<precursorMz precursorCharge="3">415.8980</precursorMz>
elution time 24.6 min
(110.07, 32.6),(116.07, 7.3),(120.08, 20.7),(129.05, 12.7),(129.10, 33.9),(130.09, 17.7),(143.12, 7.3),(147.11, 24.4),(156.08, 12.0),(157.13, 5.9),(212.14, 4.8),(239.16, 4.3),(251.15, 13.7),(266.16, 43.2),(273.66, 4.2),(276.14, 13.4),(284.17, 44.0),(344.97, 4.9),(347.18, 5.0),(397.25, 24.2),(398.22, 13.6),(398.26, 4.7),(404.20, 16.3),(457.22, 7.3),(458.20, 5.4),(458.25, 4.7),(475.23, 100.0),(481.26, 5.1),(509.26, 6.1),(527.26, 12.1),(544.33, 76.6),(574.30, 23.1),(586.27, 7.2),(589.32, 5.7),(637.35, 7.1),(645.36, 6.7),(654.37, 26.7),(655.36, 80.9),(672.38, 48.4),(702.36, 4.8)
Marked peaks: 110.07 (immonium H), 120.08 (immonium F), 129.10 (y1-H2O), 130.09 (y1-NH3), 147.11 (y1), 212.14 (b2-CH4SO), 251.15 (internal IH), 266.16 (y2-H2O), 276.14 (b2), 284.17 (y2), 397.25 (y3), 398.22 (internal FIH), 404.20 (b3), 457.22 (b4-H2O), 475.23 (b4), 544.33 (y4), 574.30 (b5), 655.36 (y5-NH3), 672.38 (y5), 702.36 (b6)
Ranking:
1. M[+15.9949]KQAVQFIHK 99%
PTMs: oxidation on M1; Molecular formula: C56H92N16O14S; Calculated mass: 1244.6700 Da; Share of listed intensity explained: 81%; Bonds covered: 8 of 9; Organism: Homo sapiens; Precursor neutral mass: 1244.672 Da; Stretches of unproven order: M1-K2

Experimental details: Derived from Homo sapiens. Proteolysis: trypsin. The peptide ions were fragmented by HCD.